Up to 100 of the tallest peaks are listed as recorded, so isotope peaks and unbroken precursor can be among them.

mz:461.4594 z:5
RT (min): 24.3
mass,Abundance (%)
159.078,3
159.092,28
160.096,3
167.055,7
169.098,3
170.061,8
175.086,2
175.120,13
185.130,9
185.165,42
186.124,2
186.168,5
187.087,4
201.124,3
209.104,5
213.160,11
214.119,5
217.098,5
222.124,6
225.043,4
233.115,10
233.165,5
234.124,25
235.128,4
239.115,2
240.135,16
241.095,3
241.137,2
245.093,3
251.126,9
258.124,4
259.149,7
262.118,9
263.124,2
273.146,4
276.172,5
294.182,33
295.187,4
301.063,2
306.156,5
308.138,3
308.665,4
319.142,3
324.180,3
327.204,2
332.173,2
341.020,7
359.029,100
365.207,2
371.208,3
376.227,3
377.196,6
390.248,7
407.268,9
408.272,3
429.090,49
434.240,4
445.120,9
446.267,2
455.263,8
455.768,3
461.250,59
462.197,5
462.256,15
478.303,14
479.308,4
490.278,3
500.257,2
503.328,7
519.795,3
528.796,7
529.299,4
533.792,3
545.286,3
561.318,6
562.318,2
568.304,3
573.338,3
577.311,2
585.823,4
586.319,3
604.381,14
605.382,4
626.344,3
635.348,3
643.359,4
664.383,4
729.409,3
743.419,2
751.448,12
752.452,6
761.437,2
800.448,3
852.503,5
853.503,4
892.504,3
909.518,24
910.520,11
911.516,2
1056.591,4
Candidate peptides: {"EKPAHALAVTHNKELWAIFK": 0.90}
Chemical formula: C108H167N29O27
Precursor error: +0.9 ppm
Share of listed intensity explained: 23%
Cleavages seen: 7 of 19
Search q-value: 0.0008
Protein: Lipoprotein (NITMOv2_4118, A0A0K2GHS3)
Taxon: Nitrospira moscoviensis
Peak annotations: 294.182 [y2 +FK]; 407.268 [y3 +I]; 478.303 [y4 +A]; 664.383 [y5 +W]; 643.359 [y10(2+)]; 743.419 [y12(2+) +VT]; 635.348 [b12(2+)]; 276.172 [y2-18]; 324.180 [y5-17(2+)]; 240.135 [b2-18]; 169.098 [b3-18(2+)]; 545.286 [b5-18]; 273.146 [b5-18(2+)]; 308.665 [b6-18(2+)]; 729.409 [b7-18]; 365.207 [b7-18(2+)]; 800.448 [b8-18]; 626.344 [b12-18(2+)]; 327.204 [a3]; 306.156 [PAH internal]; 371.208 [LWA internal]; 377.196 [PAHA internal]; 490.278 [PAHAL internal]; 561.318 [PAHALA internal]; 159.092 [imm W]; 160.096 [imm W 13C]; 241.137 [b2-18 13C]; 295.187 [y2 13C]; 408.272 [y3 13C]; 479.308 [y4 13C]; 562.318 [PAHALA internal 13C]

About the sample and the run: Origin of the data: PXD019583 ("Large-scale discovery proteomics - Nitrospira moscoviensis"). The sample material stems from Nitrospira moscoviensis. Conditions of this sample: strain: M-1; genome: NZ_CP011801.1; material: cells; medium: NOB mineral salts medium with nitrite; setting: membrane bioreactor, steady state; extract: membrane protein fraction (DDM solubilised). Proteins were digested with trypsin. What were the spectra measured on? Q Exactive.